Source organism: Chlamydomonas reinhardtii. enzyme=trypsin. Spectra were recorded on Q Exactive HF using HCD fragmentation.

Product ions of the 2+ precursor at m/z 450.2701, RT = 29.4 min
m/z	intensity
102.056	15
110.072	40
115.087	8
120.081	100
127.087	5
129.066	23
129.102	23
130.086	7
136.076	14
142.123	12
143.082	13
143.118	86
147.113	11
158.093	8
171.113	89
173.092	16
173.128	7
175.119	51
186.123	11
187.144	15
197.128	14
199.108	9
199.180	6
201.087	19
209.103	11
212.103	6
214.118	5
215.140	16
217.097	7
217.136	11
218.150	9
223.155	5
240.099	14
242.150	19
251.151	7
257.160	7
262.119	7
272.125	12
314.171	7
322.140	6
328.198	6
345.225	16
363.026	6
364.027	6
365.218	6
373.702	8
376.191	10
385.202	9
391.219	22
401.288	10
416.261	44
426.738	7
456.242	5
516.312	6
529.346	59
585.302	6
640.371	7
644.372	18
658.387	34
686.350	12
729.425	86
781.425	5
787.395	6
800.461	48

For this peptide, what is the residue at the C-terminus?
Arginine (R)

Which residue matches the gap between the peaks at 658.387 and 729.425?
Taking the difference yields 71.038, in agreement with alanine (A), residue mass 71.037.

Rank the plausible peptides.
VAAELAAVR
Conf.: very strong

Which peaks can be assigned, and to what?
175.12 y1
345.23 y3
416.26 y4
529.35 y5
658.39 y6
729.43 y7
365.22 y7++
800.46 y8
171.11 b2
242.15 b3
158.09 y1-NH3
257.16 y2-NH3
328.20 y3-NH3
143.12 a2
115.09 internal-AA-CO
143.08 internal-AA
173.09 internal-AE-CO
201.09 internal-AE
272.13 internal-AAE
314.17 internal-AEL
102.06 imm(E)

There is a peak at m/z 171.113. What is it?
At m/z 171.113: b2, corresponding to the first 2 residues (VA), charge 1+.

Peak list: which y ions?
y1, y3, y4, y5, y6, y7 and y8.